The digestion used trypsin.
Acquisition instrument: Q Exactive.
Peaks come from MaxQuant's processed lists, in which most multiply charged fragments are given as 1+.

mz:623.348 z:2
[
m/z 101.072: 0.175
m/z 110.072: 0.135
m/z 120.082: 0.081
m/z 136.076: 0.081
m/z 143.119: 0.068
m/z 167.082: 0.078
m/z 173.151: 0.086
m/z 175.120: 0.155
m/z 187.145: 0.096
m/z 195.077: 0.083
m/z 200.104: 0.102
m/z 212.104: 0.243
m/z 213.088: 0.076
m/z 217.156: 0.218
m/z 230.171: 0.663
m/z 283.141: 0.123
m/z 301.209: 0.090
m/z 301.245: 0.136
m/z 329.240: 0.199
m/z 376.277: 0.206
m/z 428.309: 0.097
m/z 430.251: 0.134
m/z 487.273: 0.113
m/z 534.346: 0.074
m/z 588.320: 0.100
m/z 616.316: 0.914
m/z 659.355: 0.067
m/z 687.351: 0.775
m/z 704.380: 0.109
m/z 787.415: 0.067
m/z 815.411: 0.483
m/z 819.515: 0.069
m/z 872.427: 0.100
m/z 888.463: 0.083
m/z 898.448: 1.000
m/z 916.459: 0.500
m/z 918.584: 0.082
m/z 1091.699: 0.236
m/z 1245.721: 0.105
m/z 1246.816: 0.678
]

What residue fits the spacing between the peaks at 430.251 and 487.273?
Subtraction gives 57.022, which matches the residue mass of glycine (G) (57.021).

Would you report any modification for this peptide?
Yes, the peptide is modified: a TMT 6/10/11-plex tag on the N-terminus.

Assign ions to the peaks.
217.16,y2 +VV
301.21,b1 +[+229.1629]-A
430.25,b2 +E
487.27,b3 +G
616.32,b4 +E
687.35,b5 +A
815.41,b6 +Q
916.46,b7 +T
898.45,b7-H2O
588.32,a4
659.36,a5
787.42,a6
888.46,a7
200.10,int. AQ
101.07,Imm-Q
230.17,tag ion

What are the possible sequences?
[+229.1629]-AEGEAQTIVV
ID confidence: high
Alternatives: -